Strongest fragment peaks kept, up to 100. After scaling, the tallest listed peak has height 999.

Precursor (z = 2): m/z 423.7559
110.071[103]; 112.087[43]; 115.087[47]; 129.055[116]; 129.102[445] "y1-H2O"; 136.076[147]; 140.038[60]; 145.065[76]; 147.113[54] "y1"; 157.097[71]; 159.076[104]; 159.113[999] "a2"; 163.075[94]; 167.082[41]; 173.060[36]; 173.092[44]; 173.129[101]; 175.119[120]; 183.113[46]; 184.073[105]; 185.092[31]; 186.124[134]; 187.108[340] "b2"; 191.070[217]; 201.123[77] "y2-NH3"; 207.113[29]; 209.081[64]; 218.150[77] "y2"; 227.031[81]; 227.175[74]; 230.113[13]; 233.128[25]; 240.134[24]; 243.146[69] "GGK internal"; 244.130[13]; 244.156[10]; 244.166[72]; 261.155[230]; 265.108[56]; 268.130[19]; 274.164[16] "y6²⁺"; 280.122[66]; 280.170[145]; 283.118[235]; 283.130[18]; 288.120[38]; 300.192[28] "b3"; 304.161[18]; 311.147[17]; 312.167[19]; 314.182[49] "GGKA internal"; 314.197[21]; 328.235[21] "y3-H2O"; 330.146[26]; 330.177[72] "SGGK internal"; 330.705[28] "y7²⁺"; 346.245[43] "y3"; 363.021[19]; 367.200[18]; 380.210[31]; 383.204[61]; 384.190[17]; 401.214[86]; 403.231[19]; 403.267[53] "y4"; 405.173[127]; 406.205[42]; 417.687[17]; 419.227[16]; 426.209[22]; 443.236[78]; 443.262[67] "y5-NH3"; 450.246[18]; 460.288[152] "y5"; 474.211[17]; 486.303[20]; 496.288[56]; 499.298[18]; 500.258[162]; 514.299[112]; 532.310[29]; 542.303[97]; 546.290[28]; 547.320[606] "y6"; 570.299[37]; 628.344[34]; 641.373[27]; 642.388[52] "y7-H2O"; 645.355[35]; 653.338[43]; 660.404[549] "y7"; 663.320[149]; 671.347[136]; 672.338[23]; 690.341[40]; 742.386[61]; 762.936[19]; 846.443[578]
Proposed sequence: SVLSGGKAK
Conf.: 99%
Modifications: none; Elemental formula: C36H67N11O12; Mass error: +0.2 ppm; Protein match: Actin-related protein 2/3 complex subunit 1B (ARPC1B, O15143); Position in protein: 333-341; Organism: Homo sapiens

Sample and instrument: Organism(s): Homo sapiens. Recorded for this sample: material: lung tumor tissue; clinical group: non-small cell lung carcinoma; extract: MHC class I immunoprecipitation (W6/32), eluted peptides. No enzymatic digestion preceded the measurement of these peptides. Instrument used: orbitrap.